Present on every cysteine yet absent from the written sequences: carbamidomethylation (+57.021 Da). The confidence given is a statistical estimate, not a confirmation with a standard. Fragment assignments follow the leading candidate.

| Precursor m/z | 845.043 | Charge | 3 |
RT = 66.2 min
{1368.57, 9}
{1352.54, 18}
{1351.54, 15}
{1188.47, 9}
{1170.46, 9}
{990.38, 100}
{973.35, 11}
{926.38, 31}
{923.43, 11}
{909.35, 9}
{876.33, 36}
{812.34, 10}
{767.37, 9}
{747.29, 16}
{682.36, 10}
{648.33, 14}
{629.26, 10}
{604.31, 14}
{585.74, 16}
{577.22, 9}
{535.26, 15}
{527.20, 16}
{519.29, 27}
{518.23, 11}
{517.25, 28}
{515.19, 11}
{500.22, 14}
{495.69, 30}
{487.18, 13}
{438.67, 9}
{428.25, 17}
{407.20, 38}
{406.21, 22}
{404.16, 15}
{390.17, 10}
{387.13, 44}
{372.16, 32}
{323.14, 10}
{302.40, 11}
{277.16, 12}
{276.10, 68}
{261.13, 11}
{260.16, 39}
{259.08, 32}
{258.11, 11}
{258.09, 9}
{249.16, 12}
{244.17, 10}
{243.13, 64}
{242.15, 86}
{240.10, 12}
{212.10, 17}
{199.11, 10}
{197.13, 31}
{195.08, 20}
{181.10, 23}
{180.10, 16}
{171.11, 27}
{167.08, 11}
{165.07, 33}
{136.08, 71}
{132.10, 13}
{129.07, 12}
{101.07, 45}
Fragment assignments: 101.07 imm Q, 132.10 y1, 136.08 imm Y, 171.11 PT-CO internal, 181.10 PT-H2O internal, 199.11 PT internal, 212.10 b2-CH4SO, 240.10 EQ-H2O internal, 242.15 y2-H2O, 243.13 y2-NH3, 249.16 YL-CO internal, 258.09 b2-H2O, 258.11 EQ internal, 259.08 b2-NH3, 260.16 y2, 276.10 b2, 277.16 YL internal, 390.17 y3-NH3, 404.16 QM(+15.99)Q internal, 406.21 YK(+114.04) internal, 407.20 y3, 438.67 b7 2+, 487.18 b8-NH3 2+, 495.69 b8 2+, 517.25 y4-H2O, 518.23 y4-NH3, 519.29 K(+114.04)YL internal, 527.20 b4, 535.26 y4, 585.74 b10-H2O 2+, 604.31 PTYK(+114.04) internal, 648.33 K(+114.04)YLE internal, 682.36 YK(+114.04)YL internal, 747.29 b6, 767.37 PTYK(+114.04)Y internal, 812.34 b7-CH4SO, 876.33 b7, 926.38 b8-CH4SO, 973.35 b8-NH3, 990.38 b8, 1170.46 b10-H2O, 1188.47 b10, 1351.54 b11, 1352.54 b11 iso1
Interpretation: M(+15.99)QNHGYENPTYK(+114.04)YLEQM(+15.99)QI (prob. 99%)
Formula: C109H161N29O37S2; Intensity explained: 77%; Cleavages seen: 11 of 18; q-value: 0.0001; Protein match: Amyloid beta precursor like protein 2 (APLP2, Q06481); Residues: 745-763; Taxon: Homo sapiens; Measured neutral mass: 2532.107 Da; Order not fixed by the main ion series: M1-Q2, N3-H4, G5-Y6, P9-T10, K12-E15

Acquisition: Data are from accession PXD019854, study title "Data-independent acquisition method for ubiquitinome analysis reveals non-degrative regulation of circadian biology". Species sampled: Homo sapiens. Sample conditions: strain: U2OS; material: cells; treatment: MG132 (proteasome inhibitor); dose: 10 µM; time: 4 h; medium: DMEM with 10% fetal bovine serum; extract: diGly (K-ε-GG) antibody enrichment; fraction: pool P1. Digestion was done with trypsin. Which instrument and fragmentation? Q Exactive and HCD.